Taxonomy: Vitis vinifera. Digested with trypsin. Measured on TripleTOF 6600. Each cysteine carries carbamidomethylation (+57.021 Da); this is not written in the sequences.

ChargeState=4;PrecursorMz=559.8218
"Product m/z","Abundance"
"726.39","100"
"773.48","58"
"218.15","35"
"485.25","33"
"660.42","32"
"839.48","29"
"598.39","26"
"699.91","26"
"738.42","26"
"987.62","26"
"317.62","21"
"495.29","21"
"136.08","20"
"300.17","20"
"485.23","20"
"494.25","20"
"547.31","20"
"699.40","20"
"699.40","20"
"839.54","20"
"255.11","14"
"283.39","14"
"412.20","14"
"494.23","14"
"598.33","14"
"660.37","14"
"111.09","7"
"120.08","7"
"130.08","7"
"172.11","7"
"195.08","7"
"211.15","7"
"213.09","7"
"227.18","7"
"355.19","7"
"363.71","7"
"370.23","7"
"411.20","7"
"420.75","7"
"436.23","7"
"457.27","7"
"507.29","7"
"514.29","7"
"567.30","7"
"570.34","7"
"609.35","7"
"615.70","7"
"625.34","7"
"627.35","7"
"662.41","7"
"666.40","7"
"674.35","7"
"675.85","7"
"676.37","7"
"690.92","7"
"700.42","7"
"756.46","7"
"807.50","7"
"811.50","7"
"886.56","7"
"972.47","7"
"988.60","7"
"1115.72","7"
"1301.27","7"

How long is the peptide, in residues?
It has 20 residues.

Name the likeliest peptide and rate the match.
DRVNIQLPGQQTLLITEVAK (prob. 0.99)

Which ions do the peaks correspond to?
218.15: y2; 547.31: y5; 660.37: y6; 773.48: y7; 886.56: y8; 987.62: y9; 699.40: y13 2+; 485.25: b4; 598.33: b5; 726.39: b6; 363.71: b6 2+; 839.48: b7; 625.34: b11 2+; 675.85: b12 2+; 130.08: y1-NH3; 756.46: y7-NH3; 690.92: y13-NH3 2+; 255.11: b2-NH3; 355.19: b6-NH3 2+; 570.34: a5; 370.23: RVN internal; 411.20: PGQQ internal; 457.27: LITE internal; 699.91: y13 2+ isotope; 700.42: y13 2+ 2nd isotope

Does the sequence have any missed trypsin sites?
The enzyme failed to cut after R2, giving a count of 1.